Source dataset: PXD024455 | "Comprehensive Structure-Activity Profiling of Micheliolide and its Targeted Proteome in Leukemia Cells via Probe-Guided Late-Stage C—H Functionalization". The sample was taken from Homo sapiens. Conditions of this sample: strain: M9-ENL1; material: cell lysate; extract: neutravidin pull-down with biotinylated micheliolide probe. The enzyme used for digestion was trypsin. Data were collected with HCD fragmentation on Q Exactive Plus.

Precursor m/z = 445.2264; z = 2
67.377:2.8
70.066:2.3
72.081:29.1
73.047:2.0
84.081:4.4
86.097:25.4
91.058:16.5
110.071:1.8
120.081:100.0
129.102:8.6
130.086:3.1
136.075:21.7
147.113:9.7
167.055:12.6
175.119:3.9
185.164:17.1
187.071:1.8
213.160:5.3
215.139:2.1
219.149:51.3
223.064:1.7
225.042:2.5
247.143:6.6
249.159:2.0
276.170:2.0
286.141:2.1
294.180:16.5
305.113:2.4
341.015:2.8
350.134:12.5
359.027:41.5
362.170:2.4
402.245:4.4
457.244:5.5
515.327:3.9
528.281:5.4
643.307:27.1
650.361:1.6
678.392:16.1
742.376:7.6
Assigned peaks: 147.113 = y1 +K; 294.180 = y2 +F; 457.244 = y3 +Y; 528.281 = y4 +A; 643.307 = y5 +D; 742.376 = y6 +V; 247.143 = b2 +FV; 362.170 = b3 +D; 129.102 = y1-H2O; 130.086 = y1-NH3; 276.170 = y2-H2O; 219.149 = a2; 187.071 = internal DA; 286.141 = internal VDA; 350.134 = internal DAY; 72.081 = Imm-V; 84.081 = Imm-K-NH3; 120.081 = Imm-F; 136.075 = Imm-Y
Top candidate: FVDAYFK (very high)
Modified residues: none | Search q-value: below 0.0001 | Protein match: Acetyl-coenzyme A synthetase 2-like, mitochondrial (ACSS1, Q9NUB1) | Location: 517-523 | Organism: Homo sapiens